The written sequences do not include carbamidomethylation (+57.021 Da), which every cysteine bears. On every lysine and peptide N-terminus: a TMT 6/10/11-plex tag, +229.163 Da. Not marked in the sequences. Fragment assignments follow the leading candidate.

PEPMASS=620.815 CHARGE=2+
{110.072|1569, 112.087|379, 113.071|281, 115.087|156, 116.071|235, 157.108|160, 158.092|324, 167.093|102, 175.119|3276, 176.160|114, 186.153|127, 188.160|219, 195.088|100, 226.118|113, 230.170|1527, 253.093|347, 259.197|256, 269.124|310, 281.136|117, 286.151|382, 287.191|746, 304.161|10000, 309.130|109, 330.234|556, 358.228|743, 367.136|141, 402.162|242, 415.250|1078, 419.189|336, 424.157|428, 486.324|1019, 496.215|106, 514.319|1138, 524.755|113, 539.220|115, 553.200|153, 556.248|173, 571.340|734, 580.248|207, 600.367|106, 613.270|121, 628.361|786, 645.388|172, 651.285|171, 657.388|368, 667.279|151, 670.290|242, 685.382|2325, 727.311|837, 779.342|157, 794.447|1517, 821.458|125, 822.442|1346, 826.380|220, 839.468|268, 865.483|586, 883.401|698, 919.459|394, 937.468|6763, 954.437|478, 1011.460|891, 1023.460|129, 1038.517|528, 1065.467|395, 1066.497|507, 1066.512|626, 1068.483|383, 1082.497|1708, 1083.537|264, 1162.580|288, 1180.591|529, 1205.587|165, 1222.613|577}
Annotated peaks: 304.16 (y2); 937.47 (b9); 175.12 (y1); 685.38 (b7); 110.07 (imm. H); 230.17 (whole tag); 794.45 (a8); 822.44 (b8); 514.32 (b4); 415.25 (b3); 486.32 (a4); 727.31 (y7); 628.36 (b6); 287.19 (b1); 358.23 (b2); 571.34 (b5); 883.40 (y9); 1066.51 (b10); 330.23 (a2); 1038.52 (a10); 954.44 (y10); 919.46 (b9-H2O); 286.15 (y2-H2O); 112.09 (imm. R-NH3); 657.39 (a7); 253.09 (HD internal); 419.19 (y3); 158.09 (y1-NH3); 259.20 (a1); 402.16 (y3-NH3); 670.29 (y6); 826.38 (y8); 556.25 (y4); 157.11 (y1-H2O); 367.14 (GGHD internal); 613.27 (y5); 539.22 (y4-NH3); 524.76 (b10-H2O++); 309.13 (GGGH internal); 600.37 (a6); 167.09 (GH-CO internal); 195.09 (GH internal)
Plausible peptides:
#1 GAGVGGGHDER (99%)
Formula: C47[13C]4H82N17[15N]O18 | Order taken from the database: none

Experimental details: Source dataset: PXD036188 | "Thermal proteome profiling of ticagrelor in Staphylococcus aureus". The specimen is from Staphylococcus aureus. The sample: tmt mix: ticagrelor doses and temperatures (2D thermal proteome profiling). Proteins were digested with trypsin. Data were collected on Q Exactive.